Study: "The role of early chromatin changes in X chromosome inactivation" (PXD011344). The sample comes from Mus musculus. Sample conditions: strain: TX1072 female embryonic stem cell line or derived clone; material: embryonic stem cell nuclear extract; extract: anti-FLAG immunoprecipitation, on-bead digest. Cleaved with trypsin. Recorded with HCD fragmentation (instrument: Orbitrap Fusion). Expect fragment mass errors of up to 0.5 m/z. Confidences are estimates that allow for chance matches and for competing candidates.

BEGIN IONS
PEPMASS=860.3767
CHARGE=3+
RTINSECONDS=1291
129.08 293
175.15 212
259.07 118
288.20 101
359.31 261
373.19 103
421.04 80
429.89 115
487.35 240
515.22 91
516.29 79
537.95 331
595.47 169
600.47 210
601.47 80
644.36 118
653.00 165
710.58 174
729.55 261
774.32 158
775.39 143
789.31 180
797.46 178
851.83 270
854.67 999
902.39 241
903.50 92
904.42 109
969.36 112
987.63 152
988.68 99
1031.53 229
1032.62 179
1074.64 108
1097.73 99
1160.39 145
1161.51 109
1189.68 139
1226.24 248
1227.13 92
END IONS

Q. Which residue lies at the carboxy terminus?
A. R (arginine).

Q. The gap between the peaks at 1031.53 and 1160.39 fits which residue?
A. The gap amounts to 128.86; the matching residue is glutamate (E) at residue mass 129.04.

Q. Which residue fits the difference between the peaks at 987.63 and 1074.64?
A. gap=87.01; residue=serine (S); residue mass=87.03

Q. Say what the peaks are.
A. 854.67 prec-H2O³⁺ | 537.95 y9²⁺ | 129.08 b3²⁺ | 729.55 y6 | 359.31 y3 | 1226.24 y21²⁺ | 902.39 b8 | 487.35 y4 | 1031.53 b9 | 175.15 y1 | 600.47 y5 | 1032.62 b9 M+1 | 710.58 y12²⁺ | 595.47 y10²⁺ | 653.00 y11²⁺ | 987.63 y8 | 1160.39 b10 | 1189.68 y10 | 644.36 b6 | 429.89 y7²⁺ or y11-H2O³⁺ | 1161.51 b10 M+1 | 1074.64 y9 | 288.20 y2 | 1097.73 y18²⁺ | 988.68 y8 M+1 | 903.50 b8 M+1 | 515.22 b5 | 601.47 y5 M+1 | 421.04 y7-H2O²⁺

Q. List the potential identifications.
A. KGAEEEEEEEDDDSEEEIKAIR, very strong

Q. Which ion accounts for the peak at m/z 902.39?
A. It is b8 at m/z 902.39: the first 8 residues (KGAEEEEE), charge 1+.

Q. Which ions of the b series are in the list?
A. b3, b5, b6, b8, b9 and b10.